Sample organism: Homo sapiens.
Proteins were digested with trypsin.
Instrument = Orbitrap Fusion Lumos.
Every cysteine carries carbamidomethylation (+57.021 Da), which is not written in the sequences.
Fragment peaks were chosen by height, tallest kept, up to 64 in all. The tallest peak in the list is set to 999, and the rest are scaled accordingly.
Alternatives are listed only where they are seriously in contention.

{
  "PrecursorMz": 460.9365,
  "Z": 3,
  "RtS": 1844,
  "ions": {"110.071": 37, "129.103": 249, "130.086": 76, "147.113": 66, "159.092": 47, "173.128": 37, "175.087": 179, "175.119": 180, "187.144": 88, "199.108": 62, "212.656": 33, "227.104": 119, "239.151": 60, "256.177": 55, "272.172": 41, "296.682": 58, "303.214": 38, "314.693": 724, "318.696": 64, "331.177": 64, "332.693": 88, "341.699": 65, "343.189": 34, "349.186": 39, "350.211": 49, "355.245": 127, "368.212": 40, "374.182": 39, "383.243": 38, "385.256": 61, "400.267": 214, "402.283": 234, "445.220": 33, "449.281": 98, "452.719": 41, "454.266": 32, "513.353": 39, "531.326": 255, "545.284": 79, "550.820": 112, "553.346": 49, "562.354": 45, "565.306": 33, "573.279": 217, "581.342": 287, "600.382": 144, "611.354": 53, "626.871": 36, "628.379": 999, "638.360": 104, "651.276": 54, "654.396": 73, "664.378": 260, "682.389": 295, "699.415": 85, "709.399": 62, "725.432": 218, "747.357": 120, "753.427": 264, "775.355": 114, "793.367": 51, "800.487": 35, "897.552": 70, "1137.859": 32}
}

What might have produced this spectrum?
#1 VRVPETAPEVKR (0.99)

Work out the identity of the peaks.
175.12 is y1; 199.11 is internal PE-CO; 227.10 is internal PE; 239.15 is b2-NH3; 256.18 is b2; 303.21 is y2; 314.69 is y5++; 332.69 is b6-H2O++; 341.70 is b6++; 350.21 is y6++; 355.25 is b3; 368.21 is b7-H2O++; 385.26 is y3-NH3; 402.28 is y3; 454.27 is internal PEVK; 531.33 is y4; 553.35 is a5; 581.34 is b5; 611.35 is y5-NH3; 628.38 is y5; 654.40 is a6; 664.38 is b6-H2O; 682.39 is b6; 699.42 is y6; 725.43 is a7; 753.43 is b7

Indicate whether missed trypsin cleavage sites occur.
The chain stayed uncut after R2 and K11, which makes 2.